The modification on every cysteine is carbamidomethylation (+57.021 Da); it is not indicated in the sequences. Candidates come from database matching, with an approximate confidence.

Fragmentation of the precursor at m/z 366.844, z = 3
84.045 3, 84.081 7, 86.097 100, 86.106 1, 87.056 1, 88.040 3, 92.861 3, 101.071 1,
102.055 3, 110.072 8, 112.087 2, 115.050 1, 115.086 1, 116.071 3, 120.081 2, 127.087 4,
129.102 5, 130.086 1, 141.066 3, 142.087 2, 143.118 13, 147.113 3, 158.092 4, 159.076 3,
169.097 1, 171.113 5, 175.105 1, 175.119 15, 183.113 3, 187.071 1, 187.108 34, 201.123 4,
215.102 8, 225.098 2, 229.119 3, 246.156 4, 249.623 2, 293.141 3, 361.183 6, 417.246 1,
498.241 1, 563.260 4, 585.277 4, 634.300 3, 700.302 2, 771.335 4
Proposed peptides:
  IDVADSHGER (confidence 99%)
Mods: none | Formula: C44H71N15O18 | Cleavages seen: 7 of 9 | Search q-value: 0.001 | Neutral mass: 1097.510 Da | Order not shown by the fragments: I1-D2, G8-E9
Ion assignments: 86.097 [imm. L/I], 187.108 [int(DV-CO)], 175.119 [y1], 143.118 [int(VA-CO)], 110.072 [imm. H], 215.102 [int(DV)], 361.183 [y3], 171.113 [int(VA)], 585.277 [y5], 201.123 [a2], 771.335 [y7], 158.092 [y1-NH3], 84.045 [imm. E-H2O], 102.055 [imm. E], 229.119 [b2], 88.040 [imm. D], 159.076 [int(AD-CO)], 293.141 [y5^2+], 700.302 [y6], 112.087 [imm. R-NH3], 225.098 [int(SH)], 249.623 [y4^2+], 187.071 [int(AD)], 498.241 [y4]

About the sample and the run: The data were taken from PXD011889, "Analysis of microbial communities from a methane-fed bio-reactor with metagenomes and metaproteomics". Experimental condition: organism: bioreactor microbial community (Methylocystis, Pseudoxanthomonas, Meiothermus); treatment: methane with selenate as electron acceptor. Proteolysis: trypsin. Data were collected with HCD fragmentation on Q Exactive Plus.